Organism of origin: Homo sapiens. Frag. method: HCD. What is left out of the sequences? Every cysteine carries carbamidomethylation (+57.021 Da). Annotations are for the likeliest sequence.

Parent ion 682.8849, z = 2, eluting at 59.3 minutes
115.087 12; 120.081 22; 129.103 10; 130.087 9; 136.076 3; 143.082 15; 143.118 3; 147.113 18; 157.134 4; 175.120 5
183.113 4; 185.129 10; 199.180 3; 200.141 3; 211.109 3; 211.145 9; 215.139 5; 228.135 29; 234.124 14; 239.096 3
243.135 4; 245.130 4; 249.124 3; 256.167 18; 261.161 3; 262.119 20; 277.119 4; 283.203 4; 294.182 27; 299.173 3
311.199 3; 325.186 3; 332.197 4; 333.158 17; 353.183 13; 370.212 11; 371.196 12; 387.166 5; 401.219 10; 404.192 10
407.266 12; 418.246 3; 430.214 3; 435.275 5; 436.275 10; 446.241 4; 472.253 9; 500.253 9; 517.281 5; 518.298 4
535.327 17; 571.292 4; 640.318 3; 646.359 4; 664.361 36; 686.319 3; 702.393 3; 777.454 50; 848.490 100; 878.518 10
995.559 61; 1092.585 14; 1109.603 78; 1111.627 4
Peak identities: 147.113 y1, 294.182 y2, 407.266 y3, 535.327 y4, 777.454 y6, 848.490 y7, 995.559 y8, 1109.603 y9, 143.082 b2, 256.167 b3, 370.212 b4, 517.281 b5, 129.103 y1-H2O, 130.087 y1-NH3, 518.298 y4-NH3, 646.359 y5-H2O, 1092.585 y9-NH3, 353.183 b4-NH3, 500.253 b5-NH3, 571.292 b6-NH3, 115.087 a2, 157.134 int AI-CO, 185.129 int AI, 200.141 int IN-CO, 215.139 int LE-CO, 228.135 int IN, 234.124 int NF-CO, 243.135 int LE, 261.161 int LF, 262.119 int NF, 299.173 int AIN, 332.197 int FAL, 333.158 int NFA, 371.196 int LEQ, 446.241 int AINF, 120.081 immonium F
Sequences that fit:
#1 AAINFALEQLFK: 0.99
Modified residues: none
Chemical formula: C65H101N15O17
Theoretical neutral mass: 1363.7500 Da
Precursor error: +3.9 ppm
Bonds covered: 9 of 11
Taxon: Homo sapiens
Measured neutral mass: 1363.755 Da
Residues the ladder does not order: L7-E8